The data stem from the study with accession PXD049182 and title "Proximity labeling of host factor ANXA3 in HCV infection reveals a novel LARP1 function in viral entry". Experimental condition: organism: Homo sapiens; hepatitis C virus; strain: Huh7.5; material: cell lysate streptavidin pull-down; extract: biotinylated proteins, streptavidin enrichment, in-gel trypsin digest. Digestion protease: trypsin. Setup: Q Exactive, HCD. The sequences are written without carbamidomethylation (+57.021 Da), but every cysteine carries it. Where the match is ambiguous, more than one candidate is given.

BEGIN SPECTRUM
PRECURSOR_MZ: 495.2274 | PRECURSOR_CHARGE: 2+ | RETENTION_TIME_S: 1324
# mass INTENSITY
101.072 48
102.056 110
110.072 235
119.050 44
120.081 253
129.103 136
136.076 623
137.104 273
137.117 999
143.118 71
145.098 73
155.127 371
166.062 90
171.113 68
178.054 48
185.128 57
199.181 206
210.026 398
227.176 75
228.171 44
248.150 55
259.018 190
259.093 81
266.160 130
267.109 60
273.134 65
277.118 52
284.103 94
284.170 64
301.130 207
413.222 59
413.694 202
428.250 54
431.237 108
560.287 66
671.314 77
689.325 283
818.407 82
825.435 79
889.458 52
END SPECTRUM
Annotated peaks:
155.127	y1
284.170	y2
431.237	y3
560.287	y4
689.325	y5
413.694	y6(2+)
301.130	b2
137.117	y1-18
266.160	y2-18
671.314	y5-18
273.134	a2
259.093	int. EE
267.109	int. HE
277.118	int. EF
102.056	imm E
110.072	imm H
120.081	imm F
136.076	imm Y
Peptide matches:
#1 YHEEFEK[Label:13C(6)15N(2)] (confidence 99%)
Mods: a heavy SILAC label on K7
Molecular formula: C39[13C]6H60N8[15N]2O15
Precursor mass error: +2.1 ppm
Matched intensity: 63%
Precursor neutral mass: 988.440 Da